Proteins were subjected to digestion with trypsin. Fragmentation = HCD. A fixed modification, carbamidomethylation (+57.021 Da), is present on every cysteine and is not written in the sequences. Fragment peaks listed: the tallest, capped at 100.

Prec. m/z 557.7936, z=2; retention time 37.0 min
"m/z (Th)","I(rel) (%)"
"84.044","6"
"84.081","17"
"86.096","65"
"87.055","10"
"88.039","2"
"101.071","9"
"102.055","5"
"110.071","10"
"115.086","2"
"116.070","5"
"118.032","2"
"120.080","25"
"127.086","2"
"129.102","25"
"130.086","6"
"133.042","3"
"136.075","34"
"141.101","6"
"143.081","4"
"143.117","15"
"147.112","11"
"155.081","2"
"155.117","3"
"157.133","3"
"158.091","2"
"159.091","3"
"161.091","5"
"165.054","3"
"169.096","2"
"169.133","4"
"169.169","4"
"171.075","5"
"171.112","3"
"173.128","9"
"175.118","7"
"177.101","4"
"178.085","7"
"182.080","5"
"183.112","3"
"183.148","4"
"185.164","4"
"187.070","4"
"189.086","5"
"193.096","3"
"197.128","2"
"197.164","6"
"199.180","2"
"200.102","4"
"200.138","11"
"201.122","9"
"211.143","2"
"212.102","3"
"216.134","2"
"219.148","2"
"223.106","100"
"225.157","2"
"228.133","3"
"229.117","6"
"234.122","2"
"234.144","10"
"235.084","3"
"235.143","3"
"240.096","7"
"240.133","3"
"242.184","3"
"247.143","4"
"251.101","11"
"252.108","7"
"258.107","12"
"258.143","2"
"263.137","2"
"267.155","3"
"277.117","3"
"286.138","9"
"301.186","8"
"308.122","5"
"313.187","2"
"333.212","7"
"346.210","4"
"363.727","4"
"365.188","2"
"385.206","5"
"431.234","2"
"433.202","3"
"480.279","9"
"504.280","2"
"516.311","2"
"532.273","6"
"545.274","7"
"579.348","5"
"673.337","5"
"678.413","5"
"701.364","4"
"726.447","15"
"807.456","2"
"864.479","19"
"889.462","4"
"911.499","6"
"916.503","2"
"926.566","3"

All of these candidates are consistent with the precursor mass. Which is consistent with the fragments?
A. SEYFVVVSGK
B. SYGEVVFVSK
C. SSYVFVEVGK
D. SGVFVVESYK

SYGEVVFVSK (B). b and y ions that find a matching peak: 1 for A, 10 for B, 1 for C and 1 for D.

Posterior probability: 99%
Marked peaks:
- 147.112: y1
- 234.144: y2
- 333.212: y3
- 480.279: y4
- 579.348: y5
- 678.413: y6
- 807.456: y7
- 864.479: y8
- 251.101: b2
- 308.122: b3
- 129.102: y1-H2O
- 130.086: y1-NH3
- 216.134: y2-H2O
- 223.106: a2
- 286.138: internal GEV
- 346.210: internal VVF
- 385.206: internal GEVV
- 84.044: imm(E-H2O)
- 84.081: imm(K-NH3)
- 102.055: imm(E)
- 120.080: imm(F)
- 136.075: imm(Y)